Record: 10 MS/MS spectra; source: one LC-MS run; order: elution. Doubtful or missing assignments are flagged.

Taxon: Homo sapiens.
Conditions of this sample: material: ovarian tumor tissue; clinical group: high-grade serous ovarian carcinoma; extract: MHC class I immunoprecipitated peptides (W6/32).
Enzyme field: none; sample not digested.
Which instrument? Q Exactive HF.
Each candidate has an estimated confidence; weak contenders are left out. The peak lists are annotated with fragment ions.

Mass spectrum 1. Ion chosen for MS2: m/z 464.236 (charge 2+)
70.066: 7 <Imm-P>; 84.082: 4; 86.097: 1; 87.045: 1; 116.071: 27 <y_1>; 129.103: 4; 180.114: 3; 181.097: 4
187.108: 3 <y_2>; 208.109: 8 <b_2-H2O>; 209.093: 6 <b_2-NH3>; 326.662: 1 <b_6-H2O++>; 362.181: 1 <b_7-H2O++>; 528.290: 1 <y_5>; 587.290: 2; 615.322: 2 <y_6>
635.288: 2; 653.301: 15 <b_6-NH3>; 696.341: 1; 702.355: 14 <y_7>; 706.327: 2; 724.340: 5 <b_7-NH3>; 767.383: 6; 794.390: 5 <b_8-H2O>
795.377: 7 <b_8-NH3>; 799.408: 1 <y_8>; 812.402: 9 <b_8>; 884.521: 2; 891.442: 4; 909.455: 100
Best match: QPSSNRAAP
Confidence: 99%
PTMs: none
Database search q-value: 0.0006

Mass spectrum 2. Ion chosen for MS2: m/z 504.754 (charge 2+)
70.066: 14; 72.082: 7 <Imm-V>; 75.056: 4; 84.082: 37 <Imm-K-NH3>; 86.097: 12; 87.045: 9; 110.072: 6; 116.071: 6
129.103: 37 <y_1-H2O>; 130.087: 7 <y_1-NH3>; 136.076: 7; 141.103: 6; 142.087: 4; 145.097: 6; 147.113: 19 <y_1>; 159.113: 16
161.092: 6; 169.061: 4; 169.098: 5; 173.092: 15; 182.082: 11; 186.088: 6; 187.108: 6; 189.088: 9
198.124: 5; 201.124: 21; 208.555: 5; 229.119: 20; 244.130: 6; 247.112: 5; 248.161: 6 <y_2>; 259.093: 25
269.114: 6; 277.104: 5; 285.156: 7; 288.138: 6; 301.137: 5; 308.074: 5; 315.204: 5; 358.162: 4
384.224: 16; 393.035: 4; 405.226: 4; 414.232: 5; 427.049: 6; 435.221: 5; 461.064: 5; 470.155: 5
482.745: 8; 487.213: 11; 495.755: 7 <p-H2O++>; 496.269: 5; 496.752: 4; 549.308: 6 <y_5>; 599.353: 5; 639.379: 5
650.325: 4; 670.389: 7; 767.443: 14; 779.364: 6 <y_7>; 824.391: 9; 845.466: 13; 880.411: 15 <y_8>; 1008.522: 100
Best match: KTDDVCVTK
Confidence: 90%
PTMs: none
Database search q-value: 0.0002

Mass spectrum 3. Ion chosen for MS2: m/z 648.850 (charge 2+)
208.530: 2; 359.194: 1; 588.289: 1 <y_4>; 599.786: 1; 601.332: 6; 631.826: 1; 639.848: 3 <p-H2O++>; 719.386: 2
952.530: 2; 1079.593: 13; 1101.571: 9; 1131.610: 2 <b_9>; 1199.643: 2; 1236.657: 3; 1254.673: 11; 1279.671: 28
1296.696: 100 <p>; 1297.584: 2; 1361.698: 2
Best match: RLRPGEERHF
Confidence: 60%

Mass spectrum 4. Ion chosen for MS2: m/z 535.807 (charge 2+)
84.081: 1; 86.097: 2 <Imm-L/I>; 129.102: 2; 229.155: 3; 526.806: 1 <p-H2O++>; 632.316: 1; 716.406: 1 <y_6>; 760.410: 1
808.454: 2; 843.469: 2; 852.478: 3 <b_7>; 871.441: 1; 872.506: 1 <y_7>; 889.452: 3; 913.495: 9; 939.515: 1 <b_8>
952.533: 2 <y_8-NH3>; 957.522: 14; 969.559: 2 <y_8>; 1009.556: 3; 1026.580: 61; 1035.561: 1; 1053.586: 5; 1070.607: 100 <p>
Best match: TPRNLNRSL
Confidence: 90%
PTMs: none
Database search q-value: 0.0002

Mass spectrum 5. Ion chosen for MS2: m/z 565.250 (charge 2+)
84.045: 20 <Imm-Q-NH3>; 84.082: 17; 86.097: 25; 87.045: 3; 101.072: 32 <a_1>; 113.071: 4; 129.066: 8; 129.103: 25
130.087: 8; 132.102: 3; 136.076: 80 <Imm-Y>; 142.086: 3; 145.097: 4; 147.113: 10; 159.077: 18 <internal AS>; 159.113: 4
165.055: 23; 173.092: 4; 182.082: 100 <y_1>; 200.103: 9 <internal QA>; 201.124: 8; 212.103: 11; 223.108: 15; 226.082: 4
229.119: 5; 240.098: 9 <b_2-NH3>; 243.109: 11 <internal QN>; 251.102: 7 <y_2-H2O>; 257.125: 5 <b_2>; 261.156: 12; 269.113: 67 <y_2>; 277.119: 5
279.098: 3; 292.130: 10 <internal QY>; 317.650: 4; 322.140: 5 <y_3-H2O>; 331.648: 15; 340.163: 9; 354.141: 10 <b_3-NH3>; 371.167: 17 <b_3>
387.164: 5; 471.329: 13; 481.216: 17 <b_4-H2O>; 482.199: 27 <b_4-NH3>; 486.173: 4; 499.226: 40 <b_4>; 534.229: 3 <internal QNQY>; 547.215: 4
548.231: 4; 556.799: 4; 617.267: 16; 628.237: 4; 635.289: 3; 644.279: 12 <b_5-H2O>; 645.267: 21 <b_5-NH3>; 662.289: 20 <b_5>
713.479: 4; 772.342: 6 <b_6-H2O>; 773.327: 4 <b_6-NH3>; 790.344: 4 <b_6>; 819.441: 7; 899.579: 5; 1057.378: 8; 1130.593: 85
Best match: QQNQYQASY
Confidence: 99%
PTMs: none
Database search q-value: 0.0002

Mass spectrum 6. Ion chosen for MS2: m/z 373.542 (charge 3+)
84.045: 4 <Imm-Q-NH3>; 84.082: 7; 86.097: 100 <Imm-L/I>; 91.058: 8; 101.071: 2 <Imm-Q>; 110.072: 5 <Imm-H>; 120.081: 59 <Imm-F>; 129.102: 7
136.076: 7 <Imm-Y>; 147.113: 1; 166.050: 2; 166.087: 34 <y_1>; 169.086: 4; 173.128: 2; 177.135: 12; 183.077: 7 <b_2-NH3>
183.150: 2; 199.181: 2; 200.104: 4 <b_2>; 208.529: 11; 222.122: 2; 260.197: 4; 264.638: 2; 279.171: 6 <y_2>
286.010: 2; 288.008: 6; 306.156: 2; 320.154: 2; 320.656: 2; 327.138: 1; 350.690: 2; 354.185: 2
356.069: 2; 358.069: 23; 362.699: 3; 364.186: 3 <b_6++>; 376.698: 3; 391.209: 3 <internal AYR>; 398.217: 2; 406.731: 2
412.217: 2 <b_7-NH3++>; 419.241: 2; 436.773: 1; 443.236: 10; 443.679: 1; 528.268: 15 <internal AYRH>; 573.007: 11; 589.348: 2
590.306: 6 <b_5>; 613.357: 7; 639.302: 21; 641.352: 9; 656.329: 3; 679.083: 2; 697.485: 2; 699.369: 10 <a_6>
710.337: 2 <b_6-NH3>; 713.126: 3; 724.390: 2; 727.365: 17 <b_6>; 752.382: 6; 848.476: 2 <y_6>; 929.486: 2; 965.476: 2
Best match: AQAYRHILF
Confidence: 99%
PTMs: none
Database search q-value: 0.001

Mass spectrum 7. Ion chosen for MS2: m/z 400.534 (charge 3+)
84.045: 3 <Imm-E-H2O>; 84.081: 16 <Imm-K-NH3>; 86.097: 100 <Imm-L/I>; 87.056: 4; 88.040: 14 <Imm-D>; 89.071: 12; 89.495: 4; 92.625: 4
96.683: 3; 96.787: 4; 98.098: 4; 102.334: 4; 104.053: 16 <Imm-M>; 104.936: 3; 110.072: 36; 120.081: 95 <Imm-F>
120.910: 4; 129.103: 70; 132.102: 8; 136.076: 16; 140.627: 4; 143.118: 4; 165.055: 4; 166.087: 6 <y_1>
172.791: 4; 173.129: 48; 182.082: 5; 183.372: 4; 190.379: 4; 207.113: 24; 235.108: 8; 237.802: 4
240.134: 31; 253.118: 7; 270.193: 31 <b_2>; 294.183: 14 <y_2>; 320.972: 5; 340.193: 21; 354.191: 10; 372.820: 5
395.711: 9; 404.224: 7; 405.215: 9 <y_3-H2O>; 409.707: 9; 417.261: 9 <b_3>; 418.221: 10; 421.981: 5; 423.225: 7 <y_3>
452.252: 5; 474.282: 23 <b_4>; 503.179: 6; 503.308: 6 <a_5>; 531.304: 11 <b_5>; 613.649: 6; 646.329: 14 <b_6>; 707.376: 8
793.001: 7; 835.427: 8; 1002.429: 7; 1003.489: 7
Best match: RLFGGDMEKF
Confidence: 99%
PTMs: none
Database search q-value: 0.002

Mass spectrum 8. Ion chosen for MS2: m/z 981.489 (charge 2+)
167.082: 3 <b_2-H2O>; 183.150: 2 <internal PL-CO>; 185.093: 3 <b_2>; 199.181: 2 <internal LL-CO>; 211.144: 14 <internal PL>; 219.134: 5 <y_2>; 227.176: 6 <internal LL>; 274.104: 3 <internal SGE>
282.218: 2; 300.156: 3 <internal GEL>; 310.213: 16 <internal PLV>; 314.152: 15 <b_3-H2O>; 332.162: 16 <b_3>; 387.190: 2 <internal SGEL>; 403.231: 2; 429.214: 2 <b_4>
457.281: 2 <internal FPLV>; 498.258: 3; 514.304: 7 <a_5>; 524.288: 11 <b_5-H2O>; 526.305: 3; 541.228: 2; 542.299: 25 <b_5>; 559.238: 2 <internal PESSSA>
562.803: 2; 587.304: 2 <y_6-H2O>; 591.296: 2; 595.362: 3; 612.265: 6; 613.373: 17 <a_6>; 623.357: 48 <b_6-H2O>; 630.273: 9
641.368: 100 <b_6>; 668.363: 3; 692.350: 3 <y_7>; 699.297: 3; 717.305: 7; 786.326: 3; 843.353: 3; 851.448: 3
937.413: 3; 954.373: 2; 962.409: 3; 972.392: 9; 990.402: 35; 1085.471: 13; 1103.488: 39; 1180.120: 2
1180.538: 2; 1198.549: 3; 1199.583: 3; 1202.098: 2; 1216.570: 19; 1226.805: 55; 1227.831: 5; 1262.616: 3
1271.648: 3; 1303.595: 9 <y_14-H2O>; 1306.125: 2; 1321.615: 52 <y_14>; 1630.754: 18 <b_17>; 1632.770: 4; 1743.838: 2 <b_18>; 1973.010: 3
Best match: PSFPLVPESSSAASSGELLS
Confidence: 90%
PTMs: none
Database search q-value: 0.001

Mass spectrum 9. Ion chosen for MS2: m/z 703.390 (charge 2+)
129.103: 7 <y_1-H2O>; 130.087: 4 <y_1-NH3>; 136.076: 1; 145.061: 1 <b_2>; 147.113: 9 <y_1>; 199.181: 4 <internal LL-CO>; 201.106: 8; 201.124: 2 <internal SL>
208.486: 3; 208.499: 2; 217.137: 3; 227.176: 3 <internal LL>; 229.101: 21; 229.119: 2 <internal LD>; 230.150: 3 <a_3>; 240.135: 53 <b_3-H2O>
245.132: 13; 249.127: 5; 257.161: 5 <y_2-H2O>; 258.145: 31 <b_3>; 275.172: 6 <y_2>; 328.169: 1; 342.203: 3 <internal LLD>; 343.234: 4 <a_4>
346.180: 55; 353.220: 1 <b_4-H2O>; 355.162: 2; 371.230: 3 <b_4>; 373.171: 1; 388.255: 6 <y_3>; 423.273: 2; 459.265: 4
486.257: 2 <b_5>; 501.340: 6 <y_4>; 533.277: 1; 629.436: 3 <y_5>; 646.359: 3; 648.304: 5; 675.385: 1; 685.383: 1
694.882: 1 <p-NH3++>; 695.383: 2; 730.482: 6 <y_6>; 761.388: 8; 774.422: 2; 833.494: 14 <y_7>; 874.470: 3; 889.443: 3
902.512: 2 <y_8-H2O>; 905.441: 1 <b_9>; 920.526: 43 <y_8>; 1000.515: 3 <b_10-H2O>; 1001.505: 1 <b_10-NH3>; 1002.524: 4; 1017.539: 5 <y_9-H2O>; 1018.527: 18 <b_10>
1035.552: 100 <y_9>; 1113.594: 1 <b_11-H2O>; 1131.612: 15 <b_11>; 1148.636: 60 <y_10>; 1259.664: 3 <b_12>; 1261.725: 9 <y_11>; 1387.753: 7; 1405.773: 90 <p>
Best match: GSLLDSCTKLLQK
Confidence: 99%
PTMs: none
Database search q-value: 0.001

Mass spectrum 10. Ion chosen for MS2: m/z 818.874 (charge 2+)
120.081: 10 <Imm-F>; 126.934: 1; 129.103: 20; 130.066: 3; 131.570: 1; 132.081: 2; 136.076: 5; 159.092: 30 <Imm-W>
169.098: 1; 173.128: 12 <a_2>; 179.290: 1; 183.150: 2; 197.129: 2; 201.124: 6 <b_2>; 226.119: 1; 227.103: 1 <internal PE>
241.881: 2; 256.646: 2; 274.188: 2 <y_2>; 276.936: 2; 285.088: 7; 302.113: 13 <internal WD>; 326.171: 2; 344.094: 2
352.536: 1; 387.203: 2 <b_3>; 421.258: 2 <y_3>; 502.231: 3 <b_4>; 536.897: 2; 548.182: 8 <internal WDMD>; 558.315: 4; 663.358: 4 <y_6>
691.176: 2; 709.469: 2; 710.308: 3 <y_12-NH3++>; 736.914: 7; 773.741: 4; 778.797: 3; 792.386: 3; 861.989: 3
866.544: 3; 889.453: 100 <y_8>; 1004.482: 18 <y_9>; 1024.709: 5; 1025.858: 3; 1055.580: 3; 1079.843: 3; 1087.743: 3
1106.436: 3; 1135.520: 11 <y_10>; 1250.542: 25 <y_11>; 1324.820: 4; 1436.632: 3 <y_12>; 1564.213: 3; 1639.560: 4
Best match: SLWDMDPENGAFRV
Confidence: 99%
PTMs: none
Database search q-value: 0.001